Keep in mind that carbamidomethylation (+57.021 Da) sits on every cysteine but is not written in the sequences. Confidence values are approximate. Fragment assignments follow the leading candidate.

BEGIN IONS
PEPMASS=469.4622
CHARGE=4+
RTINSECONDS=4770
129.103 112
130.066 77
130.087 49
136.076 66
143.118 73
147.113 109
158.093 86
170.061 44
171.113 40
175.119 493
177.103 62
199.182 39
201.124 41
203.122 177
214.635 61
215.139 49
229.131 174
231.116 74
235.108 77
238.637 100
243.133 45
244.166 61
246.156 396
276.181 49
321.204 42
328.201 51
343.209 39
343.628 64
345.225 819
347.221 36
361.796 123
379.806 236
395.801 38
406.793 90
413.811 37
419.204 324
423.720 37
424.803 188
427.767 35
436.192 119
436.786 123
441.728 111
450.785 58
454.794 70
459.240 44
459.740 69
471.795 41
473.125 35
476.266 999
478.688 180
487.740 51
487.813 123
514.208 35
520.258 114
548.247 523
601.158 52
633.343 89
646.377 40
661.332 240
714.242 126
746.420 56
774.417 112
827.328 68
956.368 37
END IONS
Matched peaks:
  175.119 y1
  246.156 y2
  345.225 y3
  476.266 y4
  238.637 y4++
  646.377 y6
  419.204 b3
  601.158 b4
  714.242 b5
  827.328 b6
  956.368 b7
  478.688 b7++
  514.208 b8++
  158.093 y1-NH3
  229.131 y2-NH3
  328.201 y3-NH3
  459.240 y4-NH3
  276.181 a2
  143.118 int. GI-CO
  171.113 int. GI
  203.122 int. MV-CO
  215.139 int. LE-CO
  231.116 int. MV
  243.133 int. LE
Ranking: {"RFDEILEASDGIMVAR with an iron(III) ion in place of three protons (+52.911 Da) (unlocalised)": "90%"}
Protein: Pyruvate kinase PKM (PKM, P14618)
Organism: Homo sapiens
Observed mass: 1873.820 Da

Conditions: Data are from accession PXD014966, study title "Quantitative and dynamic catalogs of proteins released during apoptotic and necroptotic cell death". The sample comes from Homo sapiens. Sample conditions: treatment: vehicle (DMSO); time: 7 h; method: label-free. Digestion: trypsin. Tandem mass spectra were obtained by HCD.